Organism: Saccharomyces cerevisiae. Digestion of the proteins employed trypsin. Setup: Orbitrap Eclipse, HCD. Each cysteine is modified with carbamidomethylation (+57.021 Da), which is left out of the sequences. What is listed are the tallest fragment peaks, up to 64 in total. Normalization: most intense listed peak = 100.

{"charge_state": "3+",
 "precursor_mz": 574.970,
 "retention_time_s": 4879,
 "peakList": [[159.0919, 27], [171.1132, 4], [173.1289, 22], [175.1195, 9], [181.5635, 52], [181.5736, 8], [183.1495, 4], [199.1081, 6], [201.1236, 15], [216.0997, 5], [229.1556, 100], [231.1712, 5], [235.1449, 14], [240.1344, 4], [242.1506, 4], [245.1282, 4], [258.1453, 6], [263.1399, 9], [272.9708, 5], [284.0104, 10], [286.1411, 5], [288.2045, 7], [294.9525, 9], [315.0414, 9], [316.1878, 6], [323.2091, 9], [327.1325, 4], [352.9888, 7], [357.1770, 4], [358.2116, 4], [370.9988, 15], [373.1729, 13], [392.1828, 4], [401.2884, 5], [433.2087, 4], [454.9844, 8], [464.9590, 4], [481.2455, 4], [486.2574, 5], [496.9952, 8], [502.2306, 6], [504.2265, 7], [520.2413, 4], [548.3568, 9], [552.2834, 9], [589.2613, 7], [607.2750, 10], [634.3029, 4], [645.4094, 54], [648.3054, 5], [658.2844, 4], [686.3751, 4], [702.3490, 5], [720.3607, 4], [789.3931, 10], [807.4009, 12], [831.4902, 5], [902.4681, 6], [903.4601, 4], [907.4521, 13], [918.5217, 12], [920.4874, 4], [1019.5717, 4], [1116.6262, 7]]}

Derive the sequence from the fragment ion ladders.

The precursor is at m/z 574.970, its charge is 3+, and its neutral mass is 1721.888 Da.

y ladder as read from the C-terminus, with water plus a proton (19.018) as the base:
y1 175.1195: +156.1017 = R
y2 288.2045: +113.0850 = L/I
y3 401.2884: +113.0839 = L/I
y4 548.3568: +147.0684 = F
y5 645.4094: +97.0526 = P
y6 831.4902: +186.0808 = W
y7 918.5217: +87.0315 = S
y8 1019.5717: +101.0500 = T
y9 1116.6262: +97.0545 = P
Last y ion to whole peptide (MH+): 606.27 = an unassigned stretch

Here is the b series, read from the N-terminus and starting from a proton (1.007):
b2 263.1399: +262.1326 = a gap that fits V + Y (order open)
b3 392.1828: +129.0429 = E
b5 607.2750: +215.0922 = a gap that fits N + T, or Q + S (order open)

Combined: [262.1326 Da]E[215.0922 Da]PTSWPFLLR. These steps give only the mass of each gap. L = Leu or Ile.

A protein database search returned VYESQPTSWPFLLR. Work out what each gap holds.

VY weighs 262.132, for the gap of 262.1326.
SQ weighs 215.091, for the gap of 215.0922.
Peptide mass: 1721.878 Da (calculated).

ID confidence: very strong
Annotation:
m/z 159.0919: Imm-W
m/z 175.1195: y1
m/z 235.1449: a2
m/z 245.1282: b2-H2O
m/z 263.1399: b2
m/z 286.1411: internal PTS
m/z 288.2045: y2
m/z 323.2091: y5(2+)
m/z 358.2116: internal PFL
m/z 392.1828: b3
m/z 401.2884: y3
m/z 548.3568: y4
m/z 589.2613: b5-H2O
m/z 607.2750: b5
m/z 645.4094: y5
m/z 831.4902: y6
m/z 918.5217: y7
m/z 1019.5717: y8
m/z 1116.6262: y9